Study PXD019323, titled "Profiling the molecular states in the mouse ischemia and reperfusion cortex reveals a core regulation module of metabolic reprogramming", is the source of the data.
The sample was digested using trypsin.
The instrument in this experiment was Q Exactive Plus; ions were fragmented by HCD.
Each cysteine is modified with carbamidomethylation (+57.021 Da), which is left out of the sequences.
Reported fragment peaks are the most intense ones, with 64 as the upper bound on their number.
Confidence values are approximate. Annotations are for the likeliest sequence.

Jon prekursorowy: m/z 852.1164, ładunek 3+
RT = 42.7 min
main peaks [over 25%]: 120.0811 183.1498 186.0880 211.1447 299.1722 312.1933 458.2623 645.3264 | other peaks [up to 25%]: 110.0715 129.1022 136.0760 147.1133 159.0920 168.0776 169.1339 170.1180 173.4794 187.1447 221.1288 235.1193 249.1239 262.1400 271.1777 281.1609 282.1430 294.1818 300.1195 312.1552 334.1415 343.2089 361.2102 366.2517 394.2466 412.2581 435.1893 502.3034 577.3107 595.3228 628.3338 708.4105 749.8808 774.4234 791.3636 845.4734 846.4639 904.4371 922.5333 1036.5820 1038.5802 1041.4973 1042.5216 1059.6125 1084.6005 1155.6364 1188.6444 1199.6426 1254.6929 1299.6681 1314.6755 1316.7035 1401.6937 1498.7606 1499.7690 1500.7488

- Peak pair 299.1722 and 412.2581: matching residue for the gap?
  Gap 113.0859: leucine or isoleucine (L/I), residue mass 113.0841.

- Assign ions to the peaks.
  147.1133	y1+ +K
262.1400	y2+ +D
361.2102	y3+ +V
458.2623	y4+ +P
595.3228	y5+ +H
708.4105	y6+ +I
922.5333	y7+ +K(hib)
1036.5820	y8+ +N
1199.6426	y9+ +Y
1314.6755	y10+ +D
1401.6937	y11+ +S
1498.7606	y12+ +P
749.8808	y12++
186.0880	b2+ +QG
299.1722	b3+ +L
412.2581	b4+ +L
129.1022	y1-H2O+
577.3107	y5-H2O+
168.0776	b2-H2O+
281.1609	b3-H2O+
282.1430	b3-NH3+
394.2466	b4-H2O+
1500.7488	b14-H2O+
271.1777	a3+
183.1498	int LP-CO
211.1447	int LP
221.1288	int TF-CO
235.1193	int HP
249.1239	int TF
294.1818	int PLT-H2O
300.1195	int DPS
312.1552	int PVD
312.1933	int PLT
334.1415	int FAD
435.1893	int TFAD
645.3264	int PLTFAD
791.3636	int PSDYNK(hib)
110.0715	H immonium
120.0811	F immonium
136.0760	Y immonium
1499.7690	y12+ 13C

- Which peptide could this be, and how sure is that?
  QGLLPLTFADPSDYNK(hib)IHPVDK - probable, 90%

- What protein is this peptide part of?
  Aconitate hydratase, mitochondrial (Aco2, Q99KI0), residues 702 to 723.

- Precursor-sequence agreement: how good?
  theoretical_mz=852.1111; error=+6.2 ppm.

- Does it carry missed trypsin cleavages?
  There are none.